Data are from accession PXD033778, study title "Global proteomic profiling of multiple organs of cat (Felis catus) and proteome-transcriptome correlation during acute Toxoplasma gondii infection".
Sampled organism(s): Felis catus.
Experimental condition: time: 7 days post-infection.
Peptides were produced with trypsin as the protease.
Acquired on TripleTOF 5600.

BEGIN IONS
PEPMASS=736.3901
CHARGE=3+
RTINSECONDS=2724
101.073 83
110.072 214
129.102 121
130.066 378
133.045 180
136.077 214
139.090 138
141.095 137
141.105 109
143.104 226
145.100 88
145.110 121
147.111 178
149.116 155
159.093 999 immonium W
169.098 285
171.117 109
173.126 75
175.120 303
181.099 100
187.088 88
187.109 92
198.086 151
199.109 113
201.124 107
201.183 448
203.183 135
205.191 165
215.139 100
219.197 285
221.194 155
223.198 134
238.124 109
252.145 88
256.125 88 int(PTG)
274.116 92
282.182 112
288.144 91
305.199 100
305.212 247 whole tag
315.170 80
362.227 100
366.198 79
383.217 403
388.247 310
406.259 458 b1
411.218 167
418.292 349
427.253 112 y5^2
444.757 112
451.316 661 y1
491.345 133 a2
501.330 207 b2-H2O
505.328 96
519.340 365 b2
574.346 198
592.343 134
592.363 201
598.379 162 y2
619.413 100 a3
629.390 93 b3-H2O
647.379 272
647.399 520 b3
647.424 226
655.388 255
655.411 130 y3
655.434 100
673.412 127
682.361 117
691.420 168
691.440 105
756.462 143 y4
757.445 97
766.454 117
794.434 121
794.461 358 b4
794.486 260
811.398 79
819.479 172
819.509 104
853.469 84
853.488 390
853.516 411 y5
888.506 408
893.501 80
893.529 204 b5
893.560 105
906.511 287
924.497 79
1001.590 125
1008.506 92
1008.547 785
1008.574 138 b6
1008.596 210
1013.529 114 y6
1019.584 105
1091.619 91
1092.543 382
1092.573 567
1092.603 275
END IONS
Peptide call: [+304.2054]-TIQFVDWC[+57.0215]PTGFK[+304.2054] (prob. 99%)
Calculated monoisotopic mass: 2206.1706 Da | Share of listed intensity explained: 28% | Cleavages seen: 12 of 12 | Residues whose order the peaks leave open: none